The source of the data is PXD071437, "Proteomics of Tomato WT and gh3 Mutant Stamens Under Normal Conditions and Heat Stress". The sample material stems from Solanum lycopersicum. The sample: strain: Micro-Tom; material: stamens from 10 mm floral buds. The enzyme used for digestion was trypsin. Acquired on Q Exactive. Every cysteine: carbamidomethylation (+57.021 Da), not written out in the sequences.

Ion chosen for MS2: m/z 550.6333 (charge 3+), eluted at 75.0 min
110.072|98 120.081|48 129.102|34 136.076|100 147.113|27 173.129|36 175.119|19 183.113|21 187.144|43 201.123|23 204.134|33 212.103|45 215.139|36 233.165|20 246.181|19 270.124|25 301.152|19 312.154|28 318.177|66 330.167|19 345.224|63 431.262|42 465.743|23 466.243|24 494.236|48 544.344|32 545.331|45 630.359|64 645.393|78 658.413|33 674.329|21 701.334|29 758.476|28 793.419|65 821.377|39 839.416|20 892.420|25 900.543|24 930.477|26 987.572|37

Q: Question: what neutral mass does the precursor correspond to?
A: 1648.878 Da. Working: subtract the proton mass 1.00728 from the m/z, then multiply by 3.

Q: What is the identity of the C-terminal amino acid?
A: Lysine, i.e. K.

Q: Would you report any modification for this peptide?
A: None.

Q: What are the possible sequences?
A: NPNPAPTEALTLLNGK
Est. probability: 99%

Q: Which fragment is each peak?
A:
- y1-H2O, 129.102
- y1, 147.113
- y2, 204.134
- b2, 212.103
- y3-NH3, 301.152
- y3, 318.177
- y4, 431.262
- a5, 466.243
- b5, 494.236
- y5, 544.344
- y6, 645.393
- b7-H2O, 674.329
- y7, 758.476
- b8, 821.377
- b9, 892.420
Apparently also in the isolation window: LSELLGIEVK (2+, m/z 550.83): b2 201.123, y2 246.181, b3 330.167, y5 545.331, y6 658.413, y8 900.543, y9 987.572